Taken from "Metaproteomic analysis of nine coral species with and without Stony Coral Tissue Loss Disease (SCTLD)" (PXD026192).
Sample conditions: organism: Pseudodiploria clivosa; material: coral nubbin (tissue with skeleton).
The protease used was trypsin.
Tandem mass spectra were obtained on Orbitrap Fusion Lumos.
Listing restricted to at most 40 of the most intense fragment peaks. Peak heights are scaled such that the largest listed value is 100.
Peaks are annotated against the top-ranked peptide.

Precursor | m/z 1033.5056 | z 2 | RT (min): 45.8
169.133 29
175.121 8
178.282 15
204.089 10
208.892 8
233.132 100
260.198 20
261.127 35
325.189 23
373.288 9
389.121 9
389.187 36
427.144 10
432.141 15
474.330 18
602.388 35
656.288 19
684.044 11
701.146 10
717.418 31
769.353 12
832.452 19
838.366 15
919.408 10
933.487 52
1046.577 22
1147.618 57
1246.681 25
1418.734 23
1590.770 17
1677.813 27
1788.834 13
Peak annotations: 233.132 -> a2, 260.198 -> y2, 261.127 -> b2, 325.189 -> b3-CH4SO, 373.288 -> y3, 389.187 -> b3, 474.330 -> y4, 602.388 -> y6, 717.418 -> y7, 832.452 -> y8, 933.487 -> y9, 1046.577 -> y10, 1147.618 -> y11, 1246.681 -> y12, 1418.734 -> y14, 1590.770 -> y16, 1677.813 -> y17, 1788.834 -> y18-NH3
Candidate sequences:
1. M[Oxidation]IQSGN[Deamidated]GDVTITN[Deamidated]DGATILK (0.95)
Precursor error: +3.9 ppm; Share of listed intensity explained: 75%; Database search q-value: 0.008; Observed mass: 2064.997 Da